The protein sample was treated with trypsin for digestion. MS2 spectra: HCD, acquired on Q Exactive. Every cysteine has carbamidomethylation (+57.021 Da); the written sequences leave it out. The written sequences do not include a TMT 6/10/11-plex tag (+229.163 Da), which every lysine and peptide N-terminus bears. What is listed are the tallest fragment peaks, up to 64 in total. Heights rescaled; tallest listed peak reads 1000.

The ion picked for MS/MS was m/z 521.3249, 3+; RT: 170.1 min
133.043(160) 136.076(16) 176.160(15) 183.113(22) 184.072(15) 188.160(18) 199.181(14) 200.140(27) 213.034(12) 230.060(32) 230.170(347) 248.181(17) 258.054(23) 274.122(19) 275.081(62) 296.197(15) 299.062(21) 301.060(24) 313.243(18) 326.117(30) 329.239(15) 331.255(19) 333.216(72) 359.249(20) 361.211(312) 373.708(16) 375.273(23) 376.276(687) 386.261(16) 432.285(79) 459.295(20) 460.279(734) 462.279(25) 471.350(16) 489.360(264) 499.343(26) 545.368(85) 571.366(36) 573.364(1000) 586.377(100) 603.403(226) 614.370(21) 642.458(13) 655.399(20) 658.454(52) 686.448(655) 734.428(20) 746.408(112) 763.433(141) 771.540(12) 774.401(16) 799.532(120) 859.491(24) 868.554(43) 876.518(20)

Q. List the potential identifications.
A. MVILLCNLK, probability 0.99

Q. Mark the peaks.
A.
133.043 → imm C(cam)
230.170 → cleaved tag
274.122 → internal LC
275.081 → internal CN
333.216 → a1
359.249 → y1-NH3
361.211 → b1
373.708 → y4-NH3^2+
376.276 → y1
432.285 → a2
460.279 → b2
471.350 → y2-H2O
489.360 → y2
545.368 → a3
573.364 → b3
586.377 → y3-NH3
603.403 → y3
658.454 → a4
686.448 → b4
746.408 → y4-NH3
763.433 → y4
771.540 → a5
799.532 → b5
859.491 → y5-NH3
876.518 → y5

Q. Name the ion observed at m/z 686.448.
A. What appears at m/z 686.448 is b4, namely the first 4 residues (MVIL), charge 1+.